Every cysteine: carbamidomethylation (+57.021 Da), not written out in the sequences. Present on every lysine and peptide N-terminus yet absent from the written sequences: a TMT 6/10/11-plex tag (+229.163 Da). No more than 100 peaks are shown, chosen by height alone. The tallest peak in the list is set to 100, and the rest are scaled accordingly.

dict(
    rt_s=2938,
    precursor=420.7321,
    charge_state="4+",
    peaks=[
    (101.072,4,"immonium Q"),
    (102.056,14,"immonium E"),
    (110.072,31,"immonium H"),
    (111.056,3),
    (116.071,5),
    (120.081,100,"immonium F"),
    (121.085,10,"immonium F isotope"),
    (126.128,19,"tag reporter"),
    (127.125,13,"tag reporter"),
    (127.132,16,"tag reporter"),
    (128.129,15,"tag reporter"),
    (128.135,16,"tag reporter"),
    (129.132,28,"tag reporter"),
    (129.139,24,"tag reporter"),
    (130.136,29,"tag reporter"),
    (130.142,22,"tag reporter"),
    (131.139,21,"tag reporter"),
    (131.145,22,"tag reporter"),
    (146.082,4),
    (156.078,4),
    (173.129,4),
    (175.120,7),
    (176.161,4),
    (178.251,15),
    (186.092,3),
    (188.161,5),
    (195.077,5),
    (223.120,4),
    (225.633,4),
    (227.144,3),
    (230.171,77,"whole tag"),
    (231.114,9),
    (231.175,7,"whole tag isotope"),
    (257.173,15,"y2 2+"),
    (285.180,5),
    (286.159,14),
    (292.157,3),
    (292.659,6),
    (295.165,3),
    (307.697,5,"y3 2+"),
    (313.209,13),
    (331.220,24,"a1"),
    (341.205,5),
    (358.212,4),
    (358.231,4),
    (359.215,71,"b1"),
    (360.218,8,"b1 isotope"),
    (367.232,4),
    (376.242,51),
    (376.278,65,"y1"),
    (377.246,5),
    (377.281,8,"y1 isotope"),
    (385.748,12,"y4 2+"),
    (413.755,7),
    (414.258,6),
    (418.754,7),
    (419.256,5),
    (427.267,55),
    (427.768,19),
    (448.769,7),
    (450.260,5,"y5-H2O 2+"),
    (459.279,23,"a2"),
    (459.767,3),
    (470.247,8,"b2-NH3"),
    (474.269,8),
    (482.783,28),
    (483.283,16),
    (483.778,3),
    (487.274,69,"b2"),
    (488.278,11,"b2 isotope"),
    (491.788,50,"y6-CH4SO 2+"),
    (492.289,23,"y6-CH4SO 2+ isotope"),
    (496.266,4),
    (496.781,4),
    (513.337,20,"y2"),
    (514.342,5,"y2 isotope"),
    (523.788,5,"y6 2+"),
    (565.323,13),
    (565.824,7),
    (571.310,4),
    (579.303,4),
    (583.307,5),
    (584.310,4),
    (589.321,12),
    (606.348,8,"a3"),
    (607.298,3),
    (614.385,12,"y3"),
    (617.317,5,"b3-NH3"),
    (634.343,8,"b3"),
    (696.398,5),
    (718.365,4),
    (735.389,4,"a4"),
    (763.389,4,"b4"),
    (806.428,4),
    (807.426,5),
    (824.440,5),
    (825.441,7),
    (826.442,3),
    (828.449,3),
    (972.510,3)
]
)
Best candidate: EQFEM[+15.9949]RTHK (prob. 0.99)
Molecular formula: C67[13C]8H120N18[15N]2O21S
Theoretical neutral mass: 1678.8867 Da
Precursor mass error: +7.5 ppm
Share of listed intensity explained: 67%
Backbone bonds with an ion: 8 of 8
From protein: Small ribosomal subunit protein uS10 (rpsJ, B8G1W5)
Species: Desulfitobacterium hafniense

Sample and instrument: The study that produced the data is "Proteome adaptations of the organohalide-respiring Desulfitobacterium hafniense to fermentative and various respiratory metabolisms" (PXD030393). The sample is from Desulfitobacterium hafniense DCB-2. Conditions of this sample: strain: DCB-2; material: cells; extract: OFF-Gel peptide fraction; fraction: 09. Protein digestion was performed with trypsin. Instrument used: Orbitrap Fusion Lumos. Fragmentation used: HCD.